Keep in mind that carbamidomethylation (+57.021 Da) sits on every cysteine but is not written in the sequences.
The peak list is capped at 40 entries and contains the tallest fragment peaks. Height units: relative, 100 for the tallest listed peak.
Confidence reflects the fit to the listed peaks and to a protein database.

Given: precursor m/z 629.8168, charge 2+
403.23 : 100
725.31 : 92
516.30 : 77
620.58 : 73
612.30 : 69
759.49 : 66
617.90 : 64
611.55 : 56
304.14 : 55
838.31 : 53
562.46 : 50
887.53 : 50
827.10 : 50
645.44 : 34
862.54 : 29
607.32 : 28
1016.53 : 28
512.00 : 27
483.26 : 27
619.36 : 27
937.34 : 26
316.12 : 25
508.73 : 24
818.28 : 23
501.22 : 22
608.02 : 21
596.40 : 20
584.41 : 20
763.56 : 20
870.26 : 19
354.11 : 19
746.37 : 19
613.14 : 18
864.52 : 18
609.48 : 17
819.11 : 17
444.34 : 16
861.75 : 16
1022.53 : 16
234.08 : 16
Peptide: ELEQNEIVER (99%)
PTMs: none
Precursor error: -0.8 ppm
Source protein: HTH-type transcriptional regulator YodB (yodB, O34844)
Protein positions: 56-65
Species: Bacillus subtilis
Order taken from the database: E1-L2, E9-R10
Peak labels:
ion	m/z
y2	304.14
b3-H2O	354.11
y3	403.23
y7²⁺	444.34
b4-NH3	483.26
y8²⁺	508.73
y4	516.30
b5-H2O	596.40
prec-H2O²⁺	620.58
y5	645.44
b6-H2O	725.31
y6	759.49
y7	887.53
y8	1016.53

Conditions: The origin of the sample is Bacillus subtilis subsp. subtilis str. 168. The proteins underwent trypsin digestion. Peptides were fragmented with CID. MS2 resolution: low (0.5 m/z tolerance).